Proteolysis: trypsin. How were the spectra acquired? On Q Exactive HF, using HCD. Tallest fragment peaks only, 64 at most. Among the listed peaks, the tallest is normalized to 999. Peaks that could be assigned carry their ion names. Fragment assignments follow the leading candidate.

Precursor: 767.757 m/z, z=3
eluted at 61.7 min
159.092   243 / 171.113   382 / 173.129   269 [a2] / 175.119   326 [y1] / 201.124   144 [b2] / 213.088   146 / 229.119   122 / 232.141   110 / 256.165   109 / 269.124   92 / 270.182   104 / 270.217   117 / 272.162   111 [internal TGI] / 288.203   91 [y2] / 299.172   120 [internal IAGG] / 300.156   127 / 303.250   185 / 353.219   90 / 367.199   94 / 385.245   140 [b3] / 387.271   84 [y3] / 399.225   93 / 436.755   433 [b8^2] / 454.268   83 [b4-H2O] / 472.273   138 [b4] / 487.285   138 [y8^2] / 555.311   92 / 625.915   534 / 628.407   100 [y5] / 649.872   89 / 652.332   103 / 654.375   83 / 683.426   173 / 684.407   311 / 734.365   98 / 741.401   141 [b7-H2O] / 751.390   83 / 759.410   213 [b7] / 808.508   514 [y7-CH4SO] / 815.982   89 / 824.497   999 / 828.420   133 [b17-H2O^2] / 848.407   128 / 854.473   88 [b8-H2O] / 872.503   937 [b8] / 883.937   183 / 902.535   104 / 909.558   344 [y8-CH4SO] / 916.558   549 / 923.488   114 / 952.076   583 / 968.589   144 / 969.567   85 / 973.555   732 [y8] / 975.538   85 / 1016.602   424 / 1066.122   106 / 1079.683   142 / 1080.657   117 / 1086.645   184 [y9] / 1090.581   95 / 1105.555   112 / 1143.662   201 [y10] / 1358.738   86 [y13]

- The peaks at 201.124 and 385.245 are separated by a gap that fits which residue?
  Measured gap 184.121 versus residue mass 184.121: a match to lysine (K) with propionylation.

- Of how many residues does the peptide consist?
  Number of residues: 22.

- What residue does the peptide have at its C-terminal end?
  Arginine [R].

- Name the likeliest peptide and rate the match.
  TVK(+56.03)SVGMIAGGTGITPM(+15.99)LQVIR, strong